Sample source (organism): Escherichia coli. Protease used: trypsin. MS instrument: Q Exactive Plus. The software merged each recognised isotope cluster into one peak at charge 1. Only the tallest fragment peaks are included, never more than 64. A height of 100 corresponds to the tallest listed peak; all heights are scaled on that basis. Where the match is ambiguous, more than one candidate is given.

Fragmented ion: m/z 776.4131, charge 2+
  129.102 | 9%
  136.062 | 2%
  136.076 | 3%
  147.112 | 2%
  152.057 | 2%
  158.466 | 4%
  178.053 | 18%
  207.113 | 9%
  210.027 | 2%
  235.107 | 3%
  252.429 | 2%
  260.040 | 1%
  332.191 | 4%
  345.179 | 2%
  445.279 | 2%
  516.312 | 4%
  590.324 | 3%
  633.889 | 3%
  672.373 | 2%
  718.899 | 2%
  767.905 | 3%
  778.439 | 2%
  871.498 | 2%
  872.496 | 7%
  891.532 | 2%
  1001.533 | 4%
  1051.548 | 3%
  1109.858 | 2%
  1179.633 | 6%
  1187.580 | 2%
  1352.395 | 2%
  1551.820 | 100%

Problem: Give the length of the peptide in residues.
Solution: Residue count: 14.

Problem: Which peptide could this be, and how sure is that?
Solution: {"DSGIKC[Carbamidomethyl]IYVAIGQK": "high, 99%"}

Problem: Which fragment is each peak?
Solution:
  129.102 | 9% [y1-H2O]
  136.062 | 2% [?]
  136.076 | 3% [imm Y]
  147.112 | 2% [y1]
  152.057 | 2% [?]
  158.466 | 4% [?]
  178.053 | 18% [?]
  207.113 | 9% [?]
  210.027 | 2% [?]
  235.107 | 3% [?]
  252.429 | 2% [?]
  260.040 | 1% [?]
  332.191 | 4% [y3]
  345.179 | 2% [?]
  445.279 | 2% [y4]
  516.312 | 4% [y5]
  590.324 | 3% [y10 2+]
  633.889 | 3% [?]
  672.373 | 2% [?]
  718.899 | 2% [y13 2+]
  767.905 | 3% [p-NH3 2+]
  778.439 | 2% [y7]
  871.498 | 2% [?]
  872.496 | 7% [?]
  891.532 | 2% [y8]
  1001.533 | 4% [?]
  1051.548 | 3% [y9]
  1109.858 | 2% [?]
  1179.633 | 6% [y10]
  1187.580 | 2% [?]
  1352.395 | 2% [?]
  1551.820 | 100% [p]

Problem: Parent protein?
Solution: ATP synthase subunit alpha (atpA, P0ABB2), residues 188 to 201.